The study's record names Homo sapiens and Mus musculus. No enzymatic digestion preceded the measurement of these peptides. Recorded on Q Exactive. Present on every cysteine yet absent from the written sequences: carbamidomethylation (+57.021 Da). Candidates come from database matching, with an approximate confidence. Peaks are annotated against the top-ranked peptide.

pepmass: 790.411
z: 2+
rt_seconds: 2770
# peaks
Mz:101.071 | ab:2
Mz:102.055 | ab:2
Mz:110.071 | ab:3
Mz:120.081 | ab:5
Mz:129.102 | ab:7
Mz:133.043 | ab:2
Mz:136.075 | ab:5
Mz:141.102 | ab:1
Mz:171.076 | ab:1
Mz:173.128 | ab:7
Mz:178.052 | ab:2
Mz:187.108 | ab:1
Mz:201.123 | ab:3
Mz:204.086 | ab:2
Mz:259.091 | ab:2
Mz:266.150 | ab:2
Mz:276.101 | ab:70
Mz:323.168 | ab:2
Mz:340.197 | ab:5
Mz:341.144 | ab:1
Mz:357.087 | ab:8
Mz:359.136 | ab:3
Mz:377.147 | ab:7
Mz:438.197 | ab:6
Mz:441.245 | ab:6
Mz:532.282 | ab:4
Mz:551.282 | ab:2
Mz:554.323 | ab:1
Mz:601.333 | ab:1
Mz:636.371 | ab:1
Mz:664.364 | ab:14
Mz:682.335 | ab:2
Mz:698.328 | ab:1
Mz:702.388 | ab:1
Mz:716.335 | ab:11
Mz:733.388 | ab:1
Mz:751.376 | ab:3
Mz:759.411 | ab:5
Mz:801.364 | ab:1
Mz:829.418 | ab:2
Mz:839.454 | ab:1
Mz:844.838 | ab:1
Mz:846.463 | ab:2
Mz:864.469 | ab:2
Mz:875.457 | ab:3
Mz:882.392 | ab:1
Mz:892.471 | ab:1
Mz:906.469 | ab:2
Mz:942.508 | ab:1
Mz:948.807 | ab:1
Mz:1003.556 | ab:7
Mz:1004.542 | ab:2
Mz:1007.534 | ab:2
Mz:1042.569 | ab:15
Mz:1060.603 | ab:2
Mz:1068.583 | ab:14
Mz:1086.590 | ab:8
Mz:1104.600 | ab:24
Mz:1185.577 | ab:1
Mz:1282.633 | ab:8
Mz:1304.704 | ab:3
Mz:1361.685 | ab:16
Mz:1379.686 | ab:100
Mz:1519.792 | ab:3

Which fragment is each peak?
{"y2 +PC": 276.10, "y3 +T": 377.15, "y6 +PNK": 716.34, "y7 +L": 829.42, "y8 +I": 942.51, "y11 +AGD": 1185.58, "y12 +P": 1282.63, "y13 +P": 1379.69, "b2 +SL": 201.12, "b9": 864.47, "b13": 1304.70, "y3-H2O": 359.14, "y6-H2O": 698.33, "y13-H2O": 1361.69, "b8-H2O": 733.39, "b9-H2O": 846.46, "a2": 173.13, "internal PPA": 266.15, "internal PPAG": 323.17, "internal PNK": 340.20, "internal PAGD": 341.14, "internal PPAGD": 438.20, "internal PNKT": 441.25, "internal PPAGDI": 551.28, "C(cam) immonium": 133.04}

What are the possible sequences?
{"SLPPAGDILPNKTPC": "secure"}

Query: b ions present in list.
b2, b9 and b13.

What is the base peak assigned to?
Ion y13 is the peak at m/z 1379.686: the last 13 residues (PPAGDILPNKTPC), charge 1+.